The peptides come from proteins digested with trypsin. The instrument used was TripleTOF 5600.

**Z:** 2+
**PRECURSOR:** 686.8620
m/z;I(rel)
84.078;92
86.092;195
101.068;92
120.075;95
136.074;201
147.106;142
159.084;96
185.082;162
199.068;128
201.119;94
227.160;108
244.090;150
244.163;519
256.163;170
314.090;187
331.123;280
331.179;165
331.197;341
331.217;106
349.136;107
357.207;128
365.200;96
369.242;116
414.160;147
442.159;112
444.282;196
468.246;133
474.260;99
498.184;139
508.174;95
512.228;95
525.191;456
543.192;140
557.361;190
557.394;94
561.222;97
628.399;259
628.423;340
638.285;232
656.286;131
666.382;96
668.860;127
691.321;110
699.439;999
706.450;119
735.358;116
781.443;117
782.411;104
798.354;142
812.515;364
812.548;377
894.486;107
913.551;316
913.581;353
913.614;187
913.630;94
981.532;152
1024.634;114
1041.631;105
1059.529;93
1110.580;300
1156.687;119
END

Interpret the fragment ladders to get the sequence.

For the precursor at m/z 686.8620 in charge state 2+, the neutral mass is 1371.709 Da.

y-ion series, C-terminus onward, starting at 19.018 (water plus a proton):
y2 244.163: +225.145 = a gap (could be K + P, in either order)
y3 331.197: +87.034 = S
y4 444.282: +113.085 = L/I
y5 557.361: +113.079 = L/I
y6 628.399: +71.038 = A
y7 699.439: +71.040 = A
y8 812.515: +113.076 = L/I
y9 913.581: +101.066 = T
y10 1041.631: +128.050 = Q
Remainder from the last y ion to MH+: 331.09 = a gap of unknown composition

Together the steps give [gap 331.09]QTLAALLS[gap 225.145], with each open stretch written as its mass. Read L as L or I.

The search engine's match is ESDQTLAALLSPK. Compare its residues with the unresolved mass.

ESD accounts for the 331.09 gap (calc. 331.102).
PK accounts for the 225.145 gap (calc. 225.148).
Total: 1371.725 Da calculated, 1371.709 Da from the precursor.

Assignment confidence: very strong, 99%
Annotation: {"244.163": "y2 +PK", "331.197": "y3 +S", "444.282": "y4 +L", "557.361": "y5 +L", "628.399": "y6 +A", "699.439": "y7 +A", "812.515": "y8 +L", "913.581": "y9 +T", "1041.631": "y10 +Q", "561.222": "b5", "199.068": "b2-H2O", "442.159": "b4-H2O", "656.286": "b6-H2O", "798.354": "b8-H2O", "256.163": "internal LAA", "331.123": "internal SDQ"}